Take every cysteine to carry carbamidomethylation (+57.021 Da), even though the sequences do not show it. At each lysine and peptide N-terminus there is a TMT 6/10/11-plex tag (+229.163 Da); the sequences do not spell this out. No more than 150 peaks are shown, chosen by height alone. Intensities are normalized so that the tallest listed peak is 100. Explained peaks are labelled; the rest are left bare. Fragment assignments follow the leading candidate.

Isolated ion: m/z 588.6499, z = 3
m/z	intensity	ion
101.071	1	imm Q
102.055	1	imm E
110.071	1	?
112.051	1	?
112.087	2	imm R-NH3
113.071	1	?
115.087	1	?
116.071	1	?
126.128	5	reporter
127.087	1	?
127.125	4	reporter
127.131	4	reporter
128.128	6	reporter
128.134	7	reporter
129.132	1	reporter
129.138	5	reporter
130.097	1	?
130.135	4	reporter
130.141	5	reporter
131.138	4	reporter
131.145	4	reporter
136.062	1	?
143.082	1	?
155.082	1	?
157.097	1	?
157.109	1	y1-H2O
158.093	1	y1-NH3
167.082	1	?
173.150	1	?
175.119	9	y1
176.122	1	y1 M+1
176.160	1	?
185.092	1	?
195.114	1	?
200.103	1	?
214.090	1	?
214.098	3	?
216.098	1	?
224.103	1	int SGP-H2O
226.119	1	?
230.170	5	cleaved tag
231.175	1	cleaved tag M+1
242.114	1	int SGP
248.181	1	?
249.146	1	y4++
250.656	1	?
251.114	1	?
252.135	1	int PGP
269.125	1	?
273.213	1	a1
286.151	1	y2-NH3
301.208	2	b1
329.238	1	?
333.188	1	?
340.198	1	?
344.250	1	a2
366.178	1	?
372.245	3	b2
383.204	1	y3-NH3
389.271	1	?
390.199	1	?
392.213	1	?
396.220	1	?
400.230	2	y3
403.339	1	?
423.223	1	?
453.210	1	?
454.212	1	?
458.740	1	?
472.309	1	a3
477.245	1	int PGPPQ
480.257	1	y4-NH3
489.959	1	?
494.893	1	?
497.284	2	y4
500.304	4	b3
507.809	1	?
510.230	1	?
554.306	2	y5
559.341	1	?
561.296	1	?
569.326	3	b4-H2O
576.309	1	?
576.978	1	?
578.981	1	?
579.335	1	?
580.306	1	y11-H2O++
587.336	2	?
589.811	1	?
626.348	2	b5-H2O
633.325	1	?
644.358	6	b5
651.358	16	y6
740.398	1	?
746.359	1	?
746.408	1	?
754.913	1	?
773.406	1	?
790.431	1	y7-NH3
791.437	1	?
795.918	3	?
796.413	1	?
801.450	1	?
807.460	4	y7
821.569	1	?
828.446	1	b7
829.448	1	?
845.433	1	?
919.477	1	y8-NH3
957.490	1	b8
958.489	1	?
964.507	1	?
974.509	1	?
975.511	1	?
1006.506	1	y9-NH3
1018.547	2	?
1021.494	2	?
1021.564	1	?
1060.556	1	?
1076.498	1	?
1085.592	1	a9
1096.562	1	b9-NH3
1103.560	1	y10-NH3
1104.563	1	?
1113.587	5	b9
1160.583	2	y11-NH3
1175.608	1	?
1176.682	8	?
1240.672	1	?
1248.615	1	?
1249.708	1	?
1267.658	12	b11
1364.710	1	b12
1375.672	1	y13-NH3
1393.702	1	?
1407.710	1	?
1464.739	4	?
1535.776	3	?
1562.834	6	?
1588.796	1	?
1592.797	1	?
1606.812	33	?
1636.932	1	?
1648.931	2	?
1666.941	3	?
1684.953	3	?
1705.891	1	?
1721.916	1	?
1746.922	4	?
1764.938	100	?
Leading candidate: AAQSGPSERPGPPQR
Posterior probability: 0.99
Monoisotopic mass: 1762.9277 Da
Mass error: +0.1 ppm
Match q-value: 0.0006
Stretches of unproven order: S4-G5, P6-S7, P13-Q14

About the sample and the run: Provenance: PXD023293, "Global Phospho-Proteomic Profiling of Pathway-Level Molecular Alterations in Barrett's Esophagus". The analysed material came from Homo sapiens. Recorded for this sample: material: esophageal biopsy; multiplexed: Barrett's esophagus, paired adjacent normal and non-Barrett's control biopsies. The digest was prepared with trypsin. The peptides were measured on Q Exactive HF-X. These are deconvoluted peaks, so an ion of higher charge, the precursor included, can appear at its 1+ m/z.